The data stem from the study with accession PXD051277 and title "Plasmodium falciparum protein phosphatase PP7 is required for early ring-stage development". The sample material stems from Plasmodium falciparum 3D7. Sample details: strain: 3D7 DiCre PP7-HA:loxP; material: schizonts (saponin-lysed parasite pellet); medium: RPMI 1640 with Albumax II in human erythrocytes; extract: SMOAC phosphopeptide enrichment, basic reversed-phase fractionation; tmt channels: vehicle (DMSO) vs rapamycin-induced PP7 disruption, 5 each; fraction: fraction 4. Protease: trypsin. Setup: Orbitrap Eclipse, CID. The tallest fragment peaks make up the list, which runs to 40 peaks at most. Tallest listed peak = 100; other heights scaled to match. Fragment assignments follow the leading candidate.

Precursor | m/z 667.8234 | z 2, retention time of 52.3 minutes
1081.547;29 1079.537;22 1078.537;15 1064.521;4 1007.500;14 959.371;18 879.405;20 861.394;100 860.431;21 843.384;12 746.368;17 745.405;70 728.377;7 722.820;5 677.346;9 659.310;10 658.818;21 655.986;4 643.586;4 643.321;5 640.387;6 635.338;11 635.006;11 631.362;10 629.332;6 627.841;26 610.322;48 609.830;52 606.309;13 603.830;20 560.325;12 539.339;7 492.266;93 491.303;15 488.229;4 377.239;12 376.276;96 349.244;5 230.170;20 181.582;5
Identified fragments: 230.170 [whole tag], 349.244 [a1], 376.276 [y1], 377.239 [b1], 491.303 [y2], 492.266 [b2], 560.325 [y3-H3PO4], 606.309 [b3], 631.362 [y4-H3PO4], 658.818 [precursor-H2O^2], 659.310 [precursor-NH3^2], 677.346 [b4], 745.405 [y5-H3PO4], 746.368 [b5-H3PO4], 843.384 [y5], 860.431 [y6-H3PO4], 861.394 [b6-H3PO4], 959.371 [b6]
Proposed sequence: (tmt)-FDNAS(ph)DK(tmt)
ID confidence: very high
PTMs: a TMT 6/10/11-plex tag on the N-terminus, phosphorylation on S5 and a TMT 6/10/11-plex tag on K7; Theoretical neutral mass: 1333.6321 Da; Precursor mass error: +0.1 ppm; Intensity explained: 63%; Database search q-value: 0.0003; Residues the ladder does not order: none